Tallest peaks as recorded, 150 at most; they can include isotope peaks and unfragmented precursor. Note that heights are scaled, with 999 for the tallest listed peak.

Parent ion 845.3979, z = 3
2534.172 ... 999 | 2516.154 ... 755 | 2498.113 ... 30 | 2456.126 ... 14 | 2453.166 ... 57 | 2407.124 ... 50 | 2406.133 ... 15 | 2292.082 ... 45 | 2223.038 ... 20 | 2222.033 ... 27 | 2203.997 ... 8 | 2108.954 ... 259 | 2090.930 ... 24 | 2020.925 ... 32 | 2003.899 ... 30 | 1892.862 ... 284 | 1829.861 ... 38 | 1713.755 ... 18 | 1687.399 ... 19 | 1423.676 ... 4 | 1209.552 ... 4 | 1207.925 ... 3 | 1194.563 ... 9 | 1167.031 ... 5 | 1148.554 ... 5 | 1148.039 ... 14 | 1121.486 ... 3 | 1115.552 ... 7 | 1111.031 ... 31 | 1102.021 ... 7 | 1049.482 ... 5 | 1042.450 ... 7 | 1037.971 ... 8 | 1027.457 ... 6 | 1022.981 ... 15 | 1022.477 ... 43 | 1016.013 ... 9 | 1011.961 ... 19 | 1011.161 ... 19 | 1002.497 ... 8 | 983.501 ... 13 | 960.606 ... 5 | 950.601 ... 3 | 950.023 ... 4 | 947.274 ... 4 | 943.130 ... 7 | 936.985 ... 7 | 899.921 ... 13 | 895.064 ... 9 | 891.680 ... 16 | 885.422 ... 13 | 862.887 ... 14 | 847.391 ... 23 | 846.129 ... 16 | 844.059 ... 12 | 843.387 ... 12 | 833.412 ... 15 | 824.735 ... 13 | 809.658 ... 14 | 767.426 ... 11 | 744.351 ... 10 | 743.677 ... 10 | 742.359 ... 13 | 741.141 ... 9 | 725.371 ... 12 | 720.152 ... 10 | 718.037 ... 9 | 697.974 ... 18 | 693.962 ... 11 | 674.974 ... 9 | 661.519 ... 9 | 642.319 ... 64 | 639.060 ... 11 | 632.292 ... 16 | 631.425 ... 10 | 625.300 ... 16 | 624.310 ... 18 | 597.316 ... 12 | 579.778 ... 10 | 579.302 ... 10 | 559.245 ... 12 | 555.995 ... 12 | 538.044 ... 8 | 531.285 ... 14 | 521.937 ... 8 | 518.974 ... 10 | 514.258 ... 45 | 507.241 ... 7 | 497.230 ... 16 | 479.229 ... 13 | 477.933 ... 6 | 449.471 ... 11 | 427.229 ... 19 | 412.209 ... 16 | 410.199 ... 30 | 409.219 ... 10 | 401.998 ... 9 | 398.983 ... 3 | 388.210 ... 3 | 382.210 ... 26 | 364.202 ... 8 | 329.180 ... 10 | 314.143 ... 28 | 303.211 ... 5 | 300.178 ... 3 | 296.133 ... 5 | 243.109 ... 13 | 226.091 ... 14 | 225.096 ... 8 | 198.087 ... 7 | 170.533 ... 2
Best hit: QNAISQPASGSTFSHHSM(ox)VSM(ox)LGK (90%)
Modified residues: oxidation on M18 and oxidation on M21 | Formula: C105H168N32O37S2 | Theoretical neutral mass: 2533.1690 Da | Mass error: +1.1 ppm | Explained intensity: 47% | Bond coverage: 8 of 23 | Observed mass: 2533.172 Da
Annotated peaks: 225.096 = b2-H2O, 243.109 = b2, 296.133 = b3-H2O, 314.143 = b3, 329.180 = internal-ISQ, 409.219 = b4-H2O, 410.199 = b4-NH3, 427.229 = b4, 497.230 = b5-NH3, 514.258 = b5, 579.778 = y10^2+, 624.310 = b6-H2O, 625.300 = b6-NH3, 642.319 = b6, 862.887 = y16^2+, 1027.457 = b20-NH3^2+, 1102.021 = y21-H2O^2+, 1111.031 = y21^2+, 1194.563 = y23-H2O^2+, 1892.862 = y18, 2003.899 = y19-NH3, 2020.925 = y19, 2090.930 = y20-NH3, 2203.997 = y21-NH3, 2292.082 = y22, 2406.133 = y23, 2534.172 = parent

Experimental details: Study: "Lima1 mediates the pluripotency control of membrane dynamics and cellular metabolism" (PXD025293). Derived from Mus musculus. Recorded for this sample: treatment: proximity-dependent biotinylation of Lima1 interactors; extract: anti-biotin antibody enrichment of biotinylated peptides. Proteins were proteolysed with trypsin. Mass spectrometer used: timsTOF Pro. Fragment m/z values are singly charged equivalents where a charge could be assigned, and as recorded otherwise.